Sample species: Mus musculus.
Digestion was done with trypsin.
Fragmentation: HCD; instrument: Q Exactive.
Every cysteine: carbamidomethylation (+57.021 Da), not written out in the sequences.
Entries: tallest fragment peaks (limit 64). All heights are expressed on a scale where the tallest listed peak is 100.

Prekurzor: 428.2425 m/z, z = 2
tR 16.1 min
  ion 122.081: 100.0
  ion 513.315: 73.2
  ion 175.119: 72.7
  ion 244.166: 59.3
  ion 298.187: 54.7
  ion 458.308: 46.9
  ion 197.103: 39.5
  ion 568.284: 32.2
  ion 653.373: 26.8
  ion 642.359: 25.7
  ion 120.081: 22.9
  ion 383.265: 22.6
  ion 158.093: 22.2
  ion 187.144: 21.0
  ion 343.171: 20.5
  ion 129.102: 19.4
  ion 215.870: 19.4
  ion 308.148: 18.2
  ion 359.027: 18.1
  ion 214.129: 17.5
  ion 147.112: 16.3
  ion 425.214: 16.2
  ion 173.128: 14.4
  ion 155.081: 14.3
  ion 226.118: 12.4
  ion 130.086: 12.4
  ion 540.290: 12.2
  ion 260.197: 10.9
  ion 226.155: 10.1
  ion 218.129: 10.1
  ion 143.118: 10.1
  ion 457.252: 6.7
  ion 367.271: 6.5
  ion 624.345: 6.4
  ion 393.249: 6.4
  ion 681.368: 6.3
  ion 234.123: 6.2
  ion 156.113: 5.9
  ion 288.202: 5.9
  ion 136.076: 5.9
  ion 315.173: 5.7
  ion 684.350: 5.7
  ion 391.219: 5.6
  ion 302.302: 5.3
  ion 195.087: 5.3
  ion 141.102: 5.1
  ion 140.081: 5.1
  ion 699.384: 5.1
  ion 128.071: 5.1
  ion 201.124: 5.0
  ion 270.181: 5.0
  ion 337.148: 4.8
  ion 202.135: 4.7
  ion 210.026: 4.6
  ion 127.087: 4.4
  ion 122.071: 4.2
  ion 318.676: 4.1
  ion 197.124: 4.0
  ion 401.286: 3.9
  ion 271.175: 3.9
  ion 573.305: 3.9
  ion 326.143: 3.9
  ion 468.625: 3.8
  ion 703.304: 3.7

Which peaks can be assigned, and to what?
158.093 is y1-NH3 | 175.119 is y1 | 197.103 is b2-NH3 | 214.129 is b2 | 271.175 is y2-NH3 | 288.202 is y2 | 315.173 is a3 | 326.143 is b3-NH3 | 343.171 is b3 | 391.219 is y6-NH3++ | 513.315 is y4 | 540.290 is a5 | 568.284 is b5 | 624.345 is y5-H2O | 642.359 is y5 | 653.373 is a6 | 681.368 is b6

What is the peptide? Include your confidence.
GREPQLR (prob. 85%)

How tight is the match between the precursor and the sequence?
m/z (calc) = 428.2434; error = -2.1 ppm.